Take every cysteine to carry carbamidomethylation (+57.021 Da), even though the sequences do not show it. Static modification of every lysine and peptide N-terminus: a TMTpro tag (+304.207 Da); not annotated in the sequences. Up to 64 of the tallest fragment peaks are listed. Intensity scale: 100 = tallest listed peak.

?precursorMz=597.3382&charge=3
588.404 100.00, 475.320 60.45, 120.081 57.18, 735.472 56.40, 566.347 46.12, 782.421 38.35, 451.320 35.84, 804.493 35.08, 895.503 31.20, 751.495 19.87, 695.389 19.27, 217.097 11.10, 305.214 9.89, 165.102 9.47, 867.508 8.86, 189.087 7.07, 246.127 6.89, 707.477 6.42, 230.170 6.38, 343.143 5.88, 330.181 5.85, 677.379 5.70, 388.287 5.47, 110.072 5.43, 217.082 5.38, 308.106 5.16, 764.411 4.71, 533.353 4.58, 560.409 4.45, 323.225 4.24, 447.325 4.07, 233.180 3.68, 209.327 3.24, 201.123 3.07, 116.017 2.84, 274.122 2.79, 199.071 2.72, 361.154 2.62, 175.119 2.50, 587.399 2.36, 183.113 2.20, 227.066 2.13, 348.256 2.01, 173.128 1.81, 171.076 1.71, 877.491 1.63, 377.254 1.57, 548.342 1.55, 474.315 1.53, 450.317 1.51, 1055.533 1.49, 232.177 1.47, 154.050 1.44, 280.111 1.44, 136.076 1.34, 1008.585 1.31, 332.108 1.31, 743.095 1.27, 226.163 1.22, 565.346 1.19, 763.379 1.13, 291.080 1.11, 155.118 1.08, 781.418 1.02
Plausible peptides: {"AVIFCLSEDK": "99%"}
Elemental formula: C68[13C]14H134N14[15N]4O23S
Error: -0.7 ppm
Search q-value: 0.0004
Protein match: Cofilin-2-like (LOC103062012, A0A9F2R965)
Measured neutral mass: 1788.993 Da
Peak labels:
b3	588.40
b2	475.32
imm F	120.08
b4	735.47
y2	566.35
y4	782.42
y1	451.32
b5	895.50
y3	695.39
tag ion	305.21
a5	867.51
internal SE-CO	189.09
internal CL-CO	246.13
a4	707.48
internal CLS-H2O	343.14
y3-H2O	677.38
internal SE	217.08
internal FC	308.11
y4-H2O	764.41
a3	560.41
a2	447.33
internal LS	201.12
internal CL	274.12
internal SE-H2O	199.07
internal CLS	361.15
internal LS-H2O	183.11
a1	348.26
internal LS-CO	173.13
b5-H2O	877.49
y2-H2O	548.34
y6	1055.53
internal FC-CO	280.11
b6	1008.59
internal SED	332.11
y1^2+	226.16

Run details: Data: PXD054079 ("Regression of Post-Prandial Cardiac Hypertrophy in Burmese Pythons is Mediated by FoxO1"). Source species: Python bivittatus. Sample details: material: heart ventricle tissue; mixed: pooled feeding timepoints (TMT multiplex). Digestion enzyme: trypsin. Tandem mass spectra were obtained on Q Exactive HF-X. Fragment peaks have been charge-reduced to 1+ wherever their charge could be determined.